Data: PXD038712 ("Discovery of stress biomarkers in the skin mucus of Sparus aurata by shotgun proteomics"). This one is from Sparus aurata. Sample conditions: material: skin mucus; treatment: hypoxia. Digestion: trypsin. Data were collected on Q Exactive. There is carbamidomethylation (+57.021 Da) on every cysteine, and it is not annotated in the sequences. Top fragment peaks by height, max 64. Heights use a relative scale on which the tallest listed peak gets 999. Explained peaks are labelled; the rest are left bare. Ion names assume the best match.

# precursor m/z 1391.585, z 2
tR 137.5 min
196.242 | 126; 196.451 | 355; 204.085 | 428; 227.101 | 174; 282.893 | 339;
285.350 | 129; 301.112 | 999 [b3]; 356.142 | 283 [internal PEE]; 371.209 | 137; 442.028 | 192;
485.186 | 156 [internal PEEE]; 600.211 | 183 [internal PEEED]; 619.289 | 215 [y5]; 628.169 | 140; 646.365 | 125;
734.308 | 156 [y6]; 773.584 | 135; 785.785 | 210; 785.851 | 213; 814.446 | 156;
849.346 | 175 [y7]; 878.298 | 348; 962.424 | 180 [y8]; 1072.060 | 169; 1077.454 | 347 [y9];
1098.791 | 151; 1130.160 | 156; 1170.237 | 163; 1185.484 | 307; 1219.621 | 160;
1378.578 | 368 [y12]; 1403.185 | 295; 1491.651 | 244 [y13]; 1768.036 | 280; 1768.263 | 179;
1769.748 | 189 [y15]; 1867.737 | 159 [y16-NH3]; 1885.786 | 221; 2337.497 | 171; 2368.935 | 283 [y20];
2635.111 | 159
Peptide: DGQLPEEEDYDLSDVDLDDDLEKD
Estimated probability: 0.90
Mods: none
Theoretical neutral mass: 2781.1512 Da
Bond coverage: 10 of 23
Protein: Protein disulfide-isomerase A6 (PDIA6, A0A671WDS1)
Residues: 421-444
Species: Sparus aurata
Measured neutral mass: 2781.155 Da
Residues the ladder does not order: D1-Q3, P5-D9, Y10-D11, S13-V15, D20-D24